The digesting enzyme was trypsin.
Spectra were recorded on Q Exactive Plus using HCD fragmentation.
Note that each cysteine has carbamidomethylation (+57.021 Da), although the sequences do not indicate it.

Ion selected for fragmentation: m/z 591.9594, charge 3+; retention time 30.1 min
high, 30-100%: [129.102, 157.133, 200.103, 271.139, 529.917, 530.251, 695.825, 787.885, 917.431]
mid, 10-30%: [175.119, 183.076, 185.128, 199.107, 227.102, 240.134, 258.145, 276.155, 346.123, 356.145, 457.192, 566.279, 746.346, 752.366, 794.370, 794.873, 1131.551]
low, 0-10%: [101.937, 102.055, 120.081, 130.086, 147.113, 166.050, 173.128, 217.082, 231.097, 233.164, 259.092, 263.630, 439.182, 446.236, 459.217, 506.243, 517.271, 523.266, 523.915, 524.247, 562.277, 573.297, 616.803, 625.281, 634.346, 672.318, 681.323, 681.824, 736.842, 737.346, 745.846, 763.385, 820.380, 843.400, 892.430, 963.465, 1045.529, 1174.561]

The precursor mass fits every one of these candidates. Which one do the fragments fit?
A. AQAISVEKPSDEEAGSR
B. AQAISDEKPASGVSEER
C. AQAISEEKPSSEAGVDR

AQAISEEKPSSEAGVDR, candidate C. The matched b and y ions number 6 for A, 6 for B and 14 for C.

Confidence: 99%
Fragment assignments:
mz,ion
102.055,Imm-E
175.119,y1
183.076,b2-NH3
200.103,b2
271.139,b3
346.123,internal SEE
446.236,y4
459.217,y9++
517.271,y5
523.266,y10++
695.825,y13++
752.366,y14++
787.885,y15++
820.380,y8
843.400,y16-NH3++
917.431,y9
1045.529,y10
1174.561,y11